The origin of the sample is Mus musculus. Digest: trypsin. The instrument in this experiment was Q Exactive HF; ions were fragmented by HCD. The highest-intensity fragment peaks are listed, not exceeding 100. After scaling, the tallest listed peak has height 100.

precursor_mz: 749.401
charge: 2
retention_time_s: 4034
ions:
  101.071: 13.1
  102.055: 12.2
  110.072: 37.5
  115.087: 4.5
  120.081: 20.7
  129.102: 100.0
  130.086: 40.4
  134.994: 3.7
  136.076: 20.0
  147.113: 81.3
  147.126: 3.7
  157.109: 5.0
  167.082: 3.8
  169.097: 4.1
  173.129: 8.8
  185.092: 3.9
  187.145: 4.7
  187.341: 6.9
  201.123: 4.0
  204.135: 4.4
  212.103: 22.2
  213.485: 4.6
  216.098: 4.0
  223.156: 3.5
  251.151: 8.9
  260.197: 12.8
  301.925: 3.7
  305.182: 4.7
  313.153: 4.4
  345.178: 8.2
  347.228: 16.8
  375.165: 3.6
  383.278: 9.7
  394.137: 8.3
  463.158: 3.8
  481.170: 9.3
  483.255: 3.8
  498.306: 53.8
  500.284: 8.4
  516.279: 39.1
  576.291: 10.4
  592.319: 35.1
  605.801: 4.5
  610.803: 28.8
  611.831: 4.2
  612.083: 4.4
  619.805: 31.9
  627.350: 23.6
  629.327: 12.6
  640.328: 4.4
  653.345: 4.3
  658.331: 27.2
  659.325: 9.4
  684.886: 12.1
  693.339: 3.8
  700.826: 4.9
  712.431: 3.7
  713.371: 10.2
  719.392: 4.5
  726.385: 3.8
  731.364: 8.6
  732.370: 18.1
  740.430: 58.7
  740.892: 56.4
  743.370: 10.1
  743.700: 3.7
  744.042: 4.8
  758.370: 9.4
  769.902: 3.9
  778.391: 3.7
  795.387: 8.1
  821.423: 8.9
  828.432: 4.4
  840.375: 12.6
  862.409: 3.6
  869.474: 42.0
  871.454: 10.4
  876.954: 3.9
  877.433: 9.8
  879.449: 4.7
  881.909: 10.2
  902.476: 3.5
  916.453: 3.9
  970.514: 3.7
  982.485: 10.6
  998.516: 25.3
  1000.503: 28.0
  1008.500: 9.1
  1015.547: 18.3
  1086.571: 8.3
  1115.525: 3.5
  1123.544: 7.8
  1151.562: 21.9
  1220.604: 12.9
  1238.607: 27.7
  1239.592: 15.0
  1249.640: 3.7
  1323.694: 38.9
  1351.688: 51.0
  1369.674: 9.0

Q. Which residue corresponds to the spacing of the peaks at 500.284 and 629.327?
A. They sit 129.043 apart, and that matches glutamate (E) (residue mass 129.043).

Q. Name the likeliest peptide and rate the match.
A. RILDEIEEH[Oxidation]SIK (confidence 90%)

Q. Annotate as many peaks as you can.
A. immonium E (102.06); immonium H (110.07); y1-H2O (129.10); y1-NH3 (130.09); y1 (147.11); int SI-CO (173.13); int SI (201.12); y2 (260.20); y3 (347.23); b3 (383.28); y4-NH3 (483.26); b4 (498.31); y4 (500.28); b9²⁺ (576.29); y10-H2O²⁺ (605.80); b10-H2O²⁺ (610.80); b10²⁺ (619.81); b5 (627.35); y5 (629.33); b6 (740.43); parent-NH3²⁺ (740.89); y6 (758.37); b7 (869.47); y7 (871.45); y8-H2O (982.49); b8 (998.52); y8 (1000.50); y9 (1115.53); b9 (1151.56); b10-H2O (1220.60); b10 (1238.61); a11 (1323.69); b11 (1351.69)

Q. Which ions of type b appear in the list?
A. b3, b4, b5, b6, b7, b8, b9, b10 and b11.